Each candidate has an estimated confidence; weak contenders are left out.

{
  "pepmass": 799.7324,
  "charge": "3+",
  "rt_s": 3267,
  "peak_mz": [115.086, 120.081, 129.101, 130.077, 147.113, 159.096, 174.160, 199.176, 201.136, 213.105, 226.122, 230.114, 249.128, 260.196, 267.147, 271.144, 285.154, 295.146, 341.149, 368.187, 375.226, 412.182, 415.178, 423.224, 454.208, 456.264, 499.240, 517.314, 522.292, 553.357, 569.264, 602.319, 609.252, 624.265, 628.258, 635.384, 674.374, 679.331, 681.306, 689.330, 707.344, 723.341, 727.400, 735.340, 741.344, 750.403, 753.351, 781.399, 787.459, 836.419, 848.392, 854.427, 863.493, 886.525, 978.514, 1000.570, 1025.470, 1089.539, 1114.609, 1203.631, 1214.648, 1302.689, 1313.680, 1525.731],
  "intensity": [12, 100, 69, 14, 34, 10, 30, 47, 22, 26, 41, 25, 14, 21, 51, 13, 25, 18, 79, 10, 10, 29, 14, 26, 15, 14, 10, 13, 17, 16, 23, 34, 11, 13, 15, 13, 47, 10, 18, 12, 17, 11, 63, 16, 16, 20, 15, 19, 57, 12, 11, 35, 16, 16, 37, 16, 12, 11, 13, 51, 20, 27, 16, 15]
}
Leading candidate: LITDPQDAPDQPQDLDIVFEK
P(correct): 90%
PTMs: none
Elemental formula: C106H165N25O38
Calculated monoisotopic mass: 2396.1747 Da
Precursor mass error: +0.3 ppm
Intensity explained: 39%
Bonds covered: 9 of 20
Order not shown by the fragments: L1-A8, P9-Q11, P12-Q13, F19-E20
Assignments: {"immonium F": 120.081, "internal DPQ": 341.149, "y_1-H2O+": 129.101, "y_10+": 1203.631, "y_8+": 978.514, "b_8+": 854.427, "y_10++": 602.319, "y_1+": 147.113, "internal PQDA": 412.182, "y_3+": 423.224, "y_6+": 750.403, "y_4+": 522.292, "y_11-H2O+": 1313.680, "y_7+": 863.493, "y_5+": 635.384, "internal PQDAPD": 624.265, "b_8-H2O+": 836.419, "y_9-NH3+": 1089.539}

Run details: Protease: trypsin.